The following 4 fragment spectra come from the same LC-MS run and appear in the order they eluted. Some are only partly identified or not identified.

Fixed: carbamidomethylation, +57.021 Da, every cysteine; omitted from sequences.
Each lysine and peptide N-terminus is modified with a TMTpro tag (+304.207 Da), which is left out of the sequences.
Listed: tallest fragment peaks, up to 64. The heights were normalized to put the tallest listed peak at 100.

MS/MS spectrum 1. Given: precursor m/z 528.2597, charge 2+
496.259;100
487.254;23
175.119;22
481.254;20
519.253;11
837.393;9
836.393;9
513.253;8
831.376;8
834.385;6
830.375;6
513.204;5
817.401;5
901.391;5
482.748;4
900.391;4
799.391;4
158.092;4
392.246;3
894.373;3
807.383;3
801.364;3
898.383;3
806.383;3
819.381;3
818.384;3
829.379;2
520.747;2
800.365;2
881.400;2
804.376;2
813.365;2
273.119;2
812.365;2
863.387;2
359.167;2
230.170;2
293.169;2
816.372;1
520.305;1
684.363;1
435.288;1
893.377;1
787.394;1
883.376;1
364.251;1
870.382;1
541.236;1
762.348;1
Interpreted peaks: none
Putative IDs: no peptide assigned

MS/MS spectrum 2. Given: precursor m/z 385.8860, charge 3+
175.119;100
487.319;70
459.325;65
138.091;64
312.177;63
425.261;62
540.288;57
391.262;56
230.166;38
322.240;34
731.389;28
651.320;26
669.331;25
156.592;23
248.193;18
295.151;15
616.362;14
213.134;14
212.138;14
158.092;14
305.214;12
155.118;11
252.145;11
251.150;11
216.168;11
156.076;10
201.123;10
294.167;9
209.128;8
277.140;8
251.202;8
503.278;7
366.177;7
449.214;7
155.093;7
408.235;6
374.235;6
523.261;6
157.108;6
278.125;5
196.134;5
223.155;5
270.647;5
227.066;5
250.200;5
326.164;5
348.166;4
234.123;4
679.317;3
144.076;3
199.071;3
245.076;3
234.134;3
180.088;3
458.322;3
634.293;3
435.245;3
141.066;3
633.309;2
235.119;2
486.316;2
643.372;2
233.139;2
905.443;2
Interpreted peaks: 175.119 -> y1 +R, 312.177 -> y2 +H, 156.592 -> y2++, 425.261 -> y3 +L, 213.134 -> y3++, 540.288 -> y4 +D, 270.647 -> y4++, 669.331 -> y5 +E, 374.235 -> b1 +S(-h2o), 487.319 -> b2 +I, 616.362 -> b3 +E, 731.389 -> b4 +D, 157.108 -> y1-H2O, 158.092 -> y1-NH3, 294.167 -> y2-H2O, 295.151 -> y2-NH3, 408.235 -> y3-NH3, 523.261 -> y4-NH3, 651.320 -> y5-H2O, 326.164 -> y5-H2O++, 459.325 -> a2, 223.155 -> int(LH-CO), 227.066 -> int(ED-H2O), 245.076 -> int(ED), 251.150 -> int(LH), 366.177 -> int(DLH), 305.214 -> whole tag
Putative IDs:
  S(-h2o)IEDLHR (about even)
  S(-h2o)LEDIHR (about even)

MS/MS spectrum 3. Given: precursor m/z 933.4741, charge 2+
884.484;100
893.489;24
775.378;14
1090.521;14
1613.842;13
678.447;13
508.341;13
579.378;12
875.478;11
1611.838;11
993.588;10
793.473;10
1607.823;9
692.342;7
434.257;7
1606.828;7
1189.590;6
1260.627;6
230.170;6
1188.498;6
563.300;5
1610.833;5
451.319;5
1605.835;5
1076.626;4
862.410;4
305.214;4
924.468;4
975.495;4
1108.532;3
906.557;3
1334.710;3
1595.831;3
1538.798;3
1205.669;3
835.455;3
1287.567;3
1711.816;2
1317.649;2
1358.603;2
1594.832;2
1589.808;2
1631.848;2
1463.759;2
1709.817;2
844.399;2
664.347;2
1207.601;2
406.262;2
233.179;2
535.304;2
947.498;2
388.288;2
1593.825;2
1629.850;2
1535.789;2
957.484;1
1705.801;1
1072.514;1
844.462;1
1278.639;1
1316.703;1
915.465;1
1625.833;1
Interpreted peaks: 451.319 -> y1 +K, 508.341 -> y2 +G, 579.378 -> y3 +A, 678.447 -> y4 +V, 793.473 -> y5 +D, 906.557 -> y6 +I, 993.588 -> y7 +S, 434.257 -> b1 +E, 563.300 -> b2 +E, 692.342 -> b3 +E, 1188.498 -> b7, 1287.567 -> b8 +V, 1358.603 -> b9 +A, 1076.626 -> y8-H3PO4, 1205.669 -> y9-H3PO4, 1334.710 -> y10-H3PO4, 775.378 -> b4-H3PO4, 862.410 -> b5-H3PO4, 975.495 -> b6-H3PO4, 1090.521 -> b7-H3PO4, 1189.590 -> b8-H3PO4, 1260.627 -> b9-H3PO4, 1317.649 -> b10-H3PO4, 406.262 -> a1, 535.304 -> a2, 664.347 -> a3, 884.484 -> precursor-H3PO4++, 924.468 -> precursor-H2O++, 305.214 -> whole tag
Putative IDs:
  EEET(ph)SIDVAGK (highly likely)

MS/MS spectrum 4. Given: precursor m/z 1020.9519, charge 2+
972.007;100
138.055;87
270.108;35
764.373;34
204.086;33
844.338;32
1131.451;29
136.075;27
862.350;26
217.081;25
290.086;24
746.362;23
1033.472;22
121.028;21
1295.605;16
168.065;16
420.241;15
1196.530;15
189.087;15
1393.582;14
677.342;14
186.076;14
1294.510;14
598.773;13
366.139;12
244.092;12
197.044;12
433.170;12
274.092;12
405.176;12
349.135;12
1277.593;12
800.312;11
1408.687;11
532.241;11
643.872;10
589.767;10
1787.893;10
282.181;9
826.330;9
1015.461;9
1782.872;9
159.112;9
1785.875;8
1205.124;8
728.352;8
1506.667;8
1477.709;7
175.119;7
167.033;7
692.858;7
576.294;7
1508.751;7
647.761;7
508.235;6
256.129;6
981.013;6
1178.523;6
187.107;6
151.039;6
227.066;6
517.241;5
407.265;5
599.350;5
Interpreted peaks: 349.135 -> y3 +SEN, 420.241 -> b1 +D, 862.350 -> b5, 1131.451 -> b8 +PGD, 1294.510 -> b9 +Y, 1393.582 -> b10 +V, 1506.667 -> b11 +L, 244.092 -> y2-H2O, 576.294 -> b3-H3PO4, 677.342 -> b4-H3PO4, 764.373 -> b5-H3PO4, 844.338 -> b5-H2O, 1033.472 -> b8-H3PO4, 1196.530 -> b9-H3PO4, 1295.605 -> b10-H3PO4, 1408.687 -> b11-H3PO4, 270.108 -> int(PGD), 433.170 -> int(PGDY), 532.241 -> int(PGDYV), 136.075 -> imm(Y)
Putative IDs:
  DSS(ph)TSPGDYVLSVSEN (about even)
  DSSTS(ph)PGDYVLSVSEN (less likely)
  DS(ph)STSPGDYVLSVSEN (less likely)
  DSST(ph)SPGDYVLSVSEN (less likely)

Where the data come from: The material is from Homo sapiens. Conditions of this sample: run type: fraction series; extract: Fe-NTA phosphopeptide enrichment; fraction: 7. The protease here was trypsin. The instrument in this experiment was Orbitrap Ascend; ions were fragmented by HCD.